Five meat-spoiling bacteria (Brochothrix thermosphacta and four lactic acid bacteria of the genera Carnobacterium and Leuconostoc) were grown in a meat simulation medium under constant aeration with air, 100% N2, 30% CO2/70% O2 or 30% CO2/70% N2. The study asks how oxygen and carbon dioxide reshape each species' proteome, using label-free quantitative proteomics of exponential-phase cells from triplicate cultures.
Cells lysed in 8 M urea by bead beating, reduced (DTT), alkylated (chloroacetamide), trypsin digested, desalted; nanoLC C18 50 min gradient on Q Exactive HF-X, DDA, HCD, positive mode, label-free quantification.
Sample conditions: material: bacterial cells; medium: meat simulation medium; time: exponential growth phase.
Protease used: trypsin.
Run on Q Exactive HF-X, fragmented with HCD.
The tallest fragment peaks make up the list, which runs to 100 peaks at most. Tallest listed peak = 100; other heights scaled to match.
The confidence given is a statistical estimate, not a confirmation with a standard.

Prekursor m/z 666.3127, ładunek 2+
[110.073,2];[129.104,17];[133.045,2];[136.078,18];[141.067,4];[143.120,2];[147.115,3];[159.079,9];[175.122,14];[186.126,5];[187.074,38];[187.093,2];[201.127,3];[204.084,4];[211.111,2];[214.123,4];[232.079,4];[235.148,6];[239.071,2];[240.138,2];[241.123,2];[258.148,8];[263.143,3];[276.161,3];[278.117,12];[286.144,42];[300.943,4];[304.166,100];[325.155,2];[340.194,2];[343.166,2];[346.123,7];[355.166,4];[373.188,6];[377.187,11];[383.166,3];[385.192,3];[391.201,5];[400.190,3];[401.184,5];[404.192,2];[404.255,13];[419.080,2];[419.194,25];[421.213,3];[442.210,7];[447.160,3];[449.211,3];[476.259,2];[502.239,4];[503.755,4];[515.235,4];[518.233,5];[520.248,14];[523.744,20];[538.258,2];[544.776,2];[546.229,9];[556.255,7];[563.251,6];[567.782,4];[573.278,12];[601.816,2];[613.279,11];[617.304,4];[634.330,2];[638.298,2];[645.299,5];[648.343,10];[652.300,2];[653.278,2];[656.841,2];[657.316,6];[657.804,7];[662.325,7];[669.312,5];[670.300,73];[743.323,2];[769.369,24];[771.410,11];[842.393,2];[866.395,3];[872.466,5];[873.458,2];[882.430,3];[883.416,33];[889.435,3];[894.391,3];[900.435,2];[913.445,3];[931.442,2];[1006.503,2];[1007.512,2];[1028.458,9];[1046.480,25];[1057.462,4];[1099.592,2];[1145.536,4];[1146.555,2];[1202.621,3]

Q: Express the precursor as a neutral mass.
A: That works out to 1330.611 Da: (m/z − 1.00728) × 2.

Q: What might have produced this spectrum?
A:
#1 GEVYNVGGHN(deam)ER (99%)

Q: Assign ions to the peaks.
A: 110.073 (immonium H) | 136.078 (immonium Y) | 159.079 (a2) | 175.122 (y1) | 186.126 (internal-NV-CO) | 187.074 (b2) | 214.123 (internal-NV) | 235.148 (internal-VY-CO) | 258.148 (a3) | 263.143 (internal-VY) | 278.117 (internal-YN) | 286.144 (b3) | 304.166 (y2) | 377.187 (internal-VYN) | 385.192 (y7^2+) | 401.184 (y3-H2O) | 419.194 (y3) | 421.213 (a4) | 442.210 (y8^2+) | 449.211 (b4) | 476.259 (internal-VYNV) | 515.235 (y9-NH3^2+) | 523.744 (y9^2+) | 546.229 (b5-NH3) | 556.255 (y4) | 563.251 (b5) | 573.278 (y10^2+) | 613.279 (y5) | 634.330 (a6) | 645.299 (b6-NH3) | 653.278 (y6-NH3) | 657.804 (parent-NH3^2+) | 662.325 (b6) | 670.300 (y6) | 769.369 (y7) | 866.395 (y8-NH3) | 883.416 (y8) | 1028.458 (b10) | 1046.480 (y9)

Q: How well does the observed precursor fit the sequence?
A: Using the theoretical m/z of 666.3024, one obtains an error of +15.5 ppm.